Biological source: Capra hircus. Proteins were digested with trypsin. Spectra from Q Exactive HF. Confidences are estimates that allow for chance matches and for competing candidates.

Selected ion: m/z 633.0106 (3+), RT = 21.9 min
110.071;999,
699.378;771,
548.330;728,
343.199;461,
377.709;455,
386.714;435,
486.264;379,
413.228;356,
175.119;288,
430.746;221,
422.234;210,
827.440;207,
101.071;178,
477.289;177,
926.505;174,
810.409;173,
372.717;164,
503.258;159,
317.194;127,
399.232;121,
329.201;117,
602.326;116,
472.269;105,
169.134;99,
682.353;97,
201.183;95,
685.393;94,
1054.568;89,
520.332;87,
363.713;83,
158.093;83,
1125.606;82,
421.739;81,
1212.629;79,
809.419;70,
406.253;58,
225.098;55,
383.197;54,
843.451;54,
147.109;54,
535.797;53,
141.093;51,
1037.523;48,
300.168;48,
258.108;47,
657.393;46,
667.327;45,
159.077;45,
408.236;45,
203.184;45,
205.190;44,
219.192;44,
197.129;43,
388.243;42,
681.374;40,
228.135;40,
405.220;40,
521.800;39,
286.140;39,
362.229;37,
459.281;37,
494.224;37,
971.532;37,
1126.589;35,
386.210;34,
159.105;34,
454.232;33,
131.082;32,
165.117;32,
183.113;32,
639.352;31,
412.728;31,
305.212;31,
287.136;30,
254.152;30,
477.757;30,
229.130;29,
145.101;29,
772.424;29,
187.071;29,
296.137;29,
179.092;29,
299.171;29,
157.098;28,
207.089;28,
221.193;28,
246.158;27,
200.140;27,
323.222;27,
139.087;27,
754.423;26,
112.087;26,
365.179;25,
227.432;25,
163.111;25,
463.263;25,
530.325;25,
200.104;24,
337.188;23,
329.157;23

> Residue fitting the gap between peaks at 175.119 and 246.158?
It works out to 71.039, which fits alanine (A) (residue mass 71.037).

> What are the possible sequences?
(itraq8)-TAAHSAQVQPVGEAAR
Confidence in the match: 99%
Next best: none

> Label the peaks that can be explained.
101.071: imm. Q | 110.071: imm. H | 112.087: imm. R-NH3 | 131.082: SA-CO internal | 157.098: VG internal | 158.093: y1-NH3 | 159.077: SA internal | 169.134: PV-CO internal | 175.119: y1 | 187.071: GE internal | 197.129: PV internal | 200.104: AQ internal | 200.140: QV-CO internal | 207.089: HS-H2O internal | 225.098: HS internal | 228.135: QV internal | 229.130: y2-NH3 | 246.158: y2 | 254.152: PVG internal | 258.108: GEA internal | 286.140: VGE internal | 287.136: SAQ internal | 296.137: AHS internal | 299.171: AQV internal | 300.168: y3-NH3 | 305.212: whole tag | 317.194: y3 | 343.199: b4++ | 377.709: b5-H2O++ | 386.714: b5++ | 405.220: y8-H2O++ | 406.253: b1 | 413.228: b6-H2O++ | 422.234: b6++ | 454.232: PVGEA internal | 459.281: b2-H2O | 477.289: b2 | 477.757: b7-NH3++ | 486.264: b7++ | 503.258: y5 | 520.332: a3 | 530.325: b3-H2O | 535.797: b8++ | 548.330: b3 | 602.326: y6 | 639.352: b10-H2O++ | 657.393: a4 | 681.374: y7-H2O | 682.353: y7-NH3 | 685.393: b4 | 699.378: y7 | 754.423: b5-H2O | 772.424: b5 | 809.419: y8-H2O | 810.409: y8-NH3 | 827.440: y8 | 843.451: b6 | 926.505: y9 | 971.532: b7 | 1037.523: y10-NH3 | 1054.568: y10 | 1125.606: y11 | 1212.629: y12

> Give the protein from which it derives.
Uncharacterized protein (A0A8C2Y0T6), residues 170 to 185; it is shared, with other genes numbering 1.

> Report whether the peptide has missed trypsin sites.
None.

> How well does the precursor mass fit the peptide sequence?
-1.1 ppm, based on a calculated m/z of 633.0113.

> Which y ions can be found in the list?
y1, y2, y3, y5, y6, y7, y8, y9, y10, y11 and y12.